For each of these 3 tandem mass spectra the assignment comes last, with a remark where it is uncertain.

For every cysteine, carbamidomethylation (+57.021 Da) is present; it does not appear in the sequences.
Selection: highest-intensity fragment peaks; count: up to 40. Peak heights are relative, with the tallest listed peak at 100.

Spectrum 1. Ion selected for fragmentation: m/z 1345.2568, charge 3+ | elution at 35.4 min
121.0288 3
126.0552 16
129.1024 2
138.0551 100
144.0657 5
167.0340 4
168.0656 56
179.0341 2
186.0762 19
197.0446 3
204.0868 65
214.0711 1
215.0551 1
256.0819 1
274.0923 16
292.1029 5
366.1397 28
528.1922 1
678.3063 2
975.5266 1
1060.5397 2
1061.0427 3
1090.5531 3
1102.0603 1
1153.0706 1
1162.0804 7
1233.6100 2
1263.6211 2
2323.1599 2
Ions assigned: none
Rank 1: none found

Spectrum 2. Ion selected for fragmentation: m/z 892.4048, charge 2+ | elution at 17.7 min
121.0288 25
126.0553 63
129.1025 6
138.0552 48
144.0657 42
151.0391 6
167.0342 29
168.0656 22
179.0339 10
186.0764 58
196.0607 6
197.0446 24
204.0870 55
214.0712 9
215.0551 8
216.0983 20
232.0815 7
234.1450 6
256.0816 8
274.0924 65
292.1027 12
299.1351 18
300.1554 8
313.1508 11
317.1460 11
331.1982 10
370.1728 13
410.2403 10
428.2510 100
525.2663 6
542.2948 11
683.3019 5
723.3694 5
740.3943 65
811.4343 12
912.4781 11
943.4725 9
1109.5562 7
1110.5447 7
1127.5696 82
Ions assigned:
129.1025 y1-H2O
138.0552 HexNAc fragment oxonium
144.0657 HexNAc fragment oxonium
168.0656 HexNAc-2H2O oxonium
186.0764 HexNAc-H2O oxonium
204.0870 HexNAc oxonium
216.0983 b2
234.1450 y2
274.0924 NeuAc-H2O oxonium
292.1027 NeuAc oxonium
299.1351 b3-H2O
313.1508 int(PTN)
317.1460 b3
331.1982 y3
370.1728 b4-H2O
410.2403 y4-H2O
428.2510 y4
525.2663 y5-NH3
542.2948 y5
683.3019 b7-NH3
723.3694 y7-NH3
740.3943 y7
811.4343 y8
912.4781 y9
1127.5696 Y0
Rank 1: TNTAPTNPPSK, carrying O-linked sugar of composition HexNAc1Hex1NeuAc1 (+656.228 Da) at an undetermined site
Estimated confidence: 90%

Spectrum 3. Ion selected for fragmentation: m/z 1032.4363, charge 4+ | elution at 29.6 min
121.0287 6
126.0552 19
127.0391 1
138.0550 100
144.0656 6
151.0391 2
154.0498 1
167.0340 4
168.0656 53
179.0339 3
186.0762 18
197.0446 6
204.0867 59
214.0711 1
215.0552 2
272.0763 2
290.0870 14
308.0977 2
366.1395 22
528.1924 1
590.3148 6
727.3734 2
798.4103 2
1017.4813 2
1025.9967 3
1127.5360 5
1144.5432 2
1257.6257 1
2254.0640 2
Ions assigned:
138.0550 HexNAc fragment oxonium
144.0656 HexNAc fragment oxonium
168.0656 HexNAc-2H2O oxonium
186.0762 HexNAc-H2O oxonium
204.0867 HexNAc oxonium
290.0870 NeuGc-H2O oxonium
308.0977 NeuGc oxonium
366.1395 HexHexNAc oxonium
528.1924 Hex2HexNAc oxonium
590.3148 y6
727.3734 y7
798.4103 y8
1025.9967 Y0 2+
1144.5432 y11
1257.6257 y12
2254.0640 Y1
Rank 1: SSLN[Glycan:HexNAc4Hex4NeuGc2]QTYICSVAHPASSTK as its M+1 isotope
Estimated confidence: 90%
Order taken from the database: S1-Y7, C9-V11, P14-K19

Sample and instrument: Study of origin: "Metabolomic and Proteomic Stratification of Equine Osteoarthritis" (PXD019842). This sample is of Equus caballus origin. Cleavage enzyme: trypsin. The peptides were measured on Q Exactive.